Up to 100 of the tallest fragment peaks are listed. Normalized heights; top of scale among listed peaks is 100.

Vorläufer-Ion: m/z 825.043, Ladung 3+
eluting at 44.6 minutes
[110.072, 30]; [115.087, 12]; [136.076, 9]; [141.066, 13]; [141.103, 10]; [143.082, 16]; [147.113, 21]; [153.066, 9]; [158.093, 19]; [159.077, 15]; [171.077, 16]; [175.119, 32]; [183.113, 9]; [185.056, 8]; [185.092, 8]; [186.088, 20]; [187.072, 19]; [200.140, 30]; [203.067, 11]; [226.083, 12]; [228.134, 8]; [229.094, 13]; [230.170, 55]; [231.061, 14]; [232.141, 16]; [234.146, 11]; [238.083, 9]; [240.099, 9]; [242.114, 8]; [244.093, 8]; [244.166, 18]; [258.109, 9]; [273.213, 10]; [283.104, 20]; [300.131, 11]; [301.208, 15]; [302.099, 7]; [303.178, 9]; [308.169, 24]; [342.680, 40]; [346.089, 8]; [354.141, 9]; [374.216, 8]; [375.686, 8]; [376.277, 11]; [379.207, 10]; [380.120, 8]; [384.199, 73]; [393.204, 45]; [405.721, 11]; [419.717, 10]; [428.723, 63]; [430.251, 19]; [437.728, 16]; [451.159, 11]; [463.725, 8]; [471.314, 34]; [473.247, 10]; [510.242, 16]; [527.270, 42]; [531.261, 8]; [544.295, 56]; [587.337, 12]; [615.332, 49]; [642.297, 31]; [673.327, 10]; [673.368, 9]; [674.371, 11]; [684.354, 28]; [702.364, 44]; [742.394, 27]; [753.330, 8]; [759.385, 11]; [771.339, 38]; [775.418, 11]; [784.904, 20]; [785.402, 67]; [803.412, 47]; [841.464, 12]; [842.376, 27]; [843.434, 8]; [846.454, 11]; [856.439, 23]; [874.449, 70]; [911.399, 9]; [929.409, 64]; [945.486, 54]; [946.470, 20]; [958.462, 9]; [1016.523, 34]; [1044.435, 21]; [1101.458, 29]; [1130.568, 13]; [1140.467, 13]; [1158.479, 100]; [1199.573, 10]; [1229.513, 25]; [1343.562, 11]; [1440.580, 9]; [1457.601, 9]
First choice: (tmt)-AENASTAAANNSGGDSAEDHAAGR
Confidence: very high, 98%
Mods: a TMT 6/10/11-plex tag on the N-terminus; Calculated mass: 2472.1064 Da; Bonds covered: 15 of 23; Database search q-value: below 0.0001; Protein's organism: Drosophila melanogaster; Measured neutral mass: 2472.107 Da
Fragment assignments: 110.07 imm(H); 158.09 y1-NH3; 175.12 y1; 230.17 cleaved tag; 232.14 y2; 273.21 a1; 300.13 int(ANN); 301.21 b1; 303.18 y3; 374.22 y4; 430.25 b2; 527.27 b3-NH3; 544.30 b3; 587.34 a4; 615.33 b4; 674.37 a5; 684.35 b5-H2O; 702.36 b5; 775.42 a6; 785.40 b6-H2O; 803.41 b6; 846.45 a7; 856.44 b7-H2O; 874.45 b7; 945.49 b8; 1016.52 b9; 1130.57 b10; 1229.51 y13; 1343.56 y14; 1440.58 y15-NH3; 1457.60 y15

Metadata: Sample origin: Drosophila melanogaster. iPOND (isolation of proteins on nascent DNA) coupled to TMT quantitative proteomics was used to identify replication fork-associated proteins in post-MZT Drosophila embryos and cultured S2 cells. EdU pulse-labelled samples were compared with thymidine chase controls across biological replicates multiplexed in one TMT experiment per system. Sample conditions: extract: iPOND streptavidin pull-down of EdU-labelled nascent chromatin; multiplexed conditions: EdU pulse and thymidine chase replicates. enzyme=trypsin. These are HCD spectra.